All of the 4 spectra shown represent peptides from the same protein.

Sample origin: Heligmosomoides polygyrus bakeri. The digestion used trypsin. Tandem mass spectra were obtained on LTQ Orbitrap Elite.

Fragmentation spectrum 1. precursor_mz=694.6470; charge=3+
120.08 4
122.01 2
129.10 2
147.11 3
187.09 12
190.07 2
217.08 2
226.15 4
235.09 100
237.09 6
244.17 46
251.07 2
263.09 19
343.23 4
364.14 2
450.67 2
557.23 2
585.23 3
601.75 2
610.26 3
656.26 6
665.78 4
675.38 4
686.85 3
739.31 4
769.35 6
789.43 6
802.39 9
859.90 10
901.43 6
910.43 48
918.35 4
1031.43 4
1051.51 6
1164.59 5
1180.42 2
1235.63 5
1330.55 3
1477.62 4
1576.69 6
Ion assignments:
| m/z | ion |
|---|---|
| 147.11 | y1+ |
| 244.17 | y2+ |
| 343.23 | y3+ |
| 675.38 | y6+ |
| 789.43 | y7+ |
| 1051.51 | y9+ |
| 1164.59 | y10+ |
| 1235.63 | y11+ |
| 686.85 | y12++ |
| 802.39 | y15++ |
| 859.90 | y16++ |
| 910.43 | y17++ |
| 263.09 | b2+ |
| 364.14 | b3+ |
| 918.35 | b9+ |
| 1031.43 | b10+ |
| 1180.42 | b11+ |
| 129.10 | y1-H2O+ |
| 226.15 | y2-H2O+ |
| 450.67 | b9-H2O++ |
| 122.01 | a1+ |
| 235.09 | a2+ |
| 217.08 | internal-TD |
| 120.08 | Imm-F |
Sequence: C(+45.99)ITDGSSHALC(+45.99)LNGQFVPK (confident, 99%)

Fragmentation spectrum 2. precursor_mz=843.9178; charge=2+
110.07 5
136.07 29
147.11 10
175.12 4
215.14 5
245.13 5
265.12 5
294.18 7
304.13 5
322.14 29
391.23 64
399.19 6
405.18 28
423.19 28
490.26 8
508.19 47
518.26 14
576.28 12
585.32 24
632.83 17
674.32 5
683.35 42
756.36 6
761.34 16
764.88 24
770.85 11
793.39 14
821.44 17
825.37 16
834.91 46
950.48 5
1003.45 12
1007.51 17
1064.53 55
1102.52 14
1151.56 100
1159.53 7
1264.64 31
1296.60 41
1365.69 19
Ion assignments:
| m/z | ion |
|---|---|
| 147.11 | y1+ |
| 294.18 | y2+ |
| 391.23 | y3+ |
| 585.32 | y5+ |
| 821.44 | y7+ |
| 950.48 | y8+ |
| 1007.51 | y9+ |
| 1064.53 | y10+ |
| 1151.56 | y11+ |
| 576.28 | y11++ |
| 1264.64 | y12+ |
| 632.83 | y12++ |
| 1365.69 | y13+ |
| 683.35 | y13++ |
| 764.88 | y14++ |
| 793.39 | y15++ |
| 322.14 | b3+ |
| 423.19 | b4+ |
| 1003.45 | b10+ |
| 1102.52 | b11+ |
| 1159.53 | b12+ |
| 1296.60 | b13+ |
| 770.85 | b15++ |
| 756.36 | y14-NH3++ |
| 304.13 | b3-H2O+ |
| 405.18 | b4-H2O+ |
| 518.26 | b5-H2O+ |
| 834.91 | precursor-H2O++ |
| 215.14 | internal-TL |
| 245.13 | internal-PF |
| 265.12 | internal-YT |
| 110.07 | Imm-H |
| 136.07 | Imm-Y |
Sequence: TGYTLSGGEHVGHPFK (confident, 99%)

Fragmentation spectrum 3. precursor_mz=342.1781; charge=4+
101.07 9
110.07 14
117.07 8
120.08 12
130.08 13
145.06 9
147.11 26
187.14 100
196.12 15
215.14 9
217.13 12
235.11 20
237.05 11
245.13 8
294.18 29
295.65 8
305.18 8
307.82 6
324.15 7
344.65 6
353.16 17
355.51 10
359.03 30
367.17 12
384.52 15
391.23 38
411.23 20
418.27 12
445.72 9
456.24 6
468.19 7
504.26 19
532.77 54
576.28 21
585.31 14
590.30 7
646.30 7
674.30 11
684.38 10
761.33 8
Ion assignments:
| m/z | ion |
|---|---|
| 147.11 | y1+ |
| 294.18 | y2+ |
| 391.23 | y3+ |
| 196.12 | y3++ |
| 585.31 | y5+ |
| 684.38 | y6+ |
| 411.23 | y7++ |
| 504.26 | y9++ |
| 532.77 | y10++ |
| 355.51 | y10+++ |
| 576.28 | y11++ |
| 384.52 | y11+++ |
| 215.14 | b2+ |
| 187.14 | a2+ |
| 117.07 | internal-SG-CO |
| 145.06 | internal-SG |
| 245.13 | internal-PF |
| 110.07 | Imm-H |
| 120.08 | Imm-F |
Sequence: TLSGGEHVGHPFK (confident, 99%)

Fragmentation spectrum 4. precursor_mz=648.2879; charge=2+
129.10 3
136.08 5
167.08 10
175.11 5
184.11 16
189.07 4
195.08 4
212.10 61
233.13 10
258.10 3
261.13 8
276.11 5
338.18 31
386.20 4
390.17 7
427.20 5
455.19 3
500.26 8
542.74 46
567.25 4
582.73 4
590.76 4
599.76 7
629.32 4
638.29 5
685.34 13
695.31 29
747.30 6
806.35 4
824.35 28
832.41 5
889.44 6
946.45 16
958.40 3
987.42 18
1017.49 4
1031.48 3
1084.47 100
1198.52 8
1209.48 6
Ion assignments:
| m/z | ion |
|---|---|
| 338.18 | y2+ |
| 567.25 | y4+ |
| 638.29 | y5+ |
| 695.31 | y6+ |
| 824.35 | y7+ |
| 987.42 | y8+ |
| 1084.47 | y9+ |
| 542.74 | y9++ |
| 1198.52 | y10+ |
| 599.76 | y10++ |
| 212.10 | b2+ |
| 958.40 | b9+ |
| 806.35 | y7-H2O+ |
| 590.76 | y10-H2O++ |
| 195.08 | b2-NH3+ |
| 455.19 | b4-NH3+ |
| 184.11 | a2+ |
| 233.13 | internal-PY-CO |
| 261.13 | internal-PY |
| 390.17 | internal-PYE |
| 136.08 | Imm-Y |
Sequence: PNPYEGANDYR (confident, 99%)

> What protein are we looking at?
Sushi domain-containing protein (HPBE_LOCUS13571, A0A183FY74).

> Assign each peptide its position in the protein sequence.
CITDGSSHALCLNGQFVPK (55-73), PNPYEGANDYR (96-106), TGYTLSGGEHVGHPFK (118-133), TLSGGEHVGHPFK (121-133).

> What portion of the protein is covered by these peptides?
Out of 150 residues, 46; that is 31%.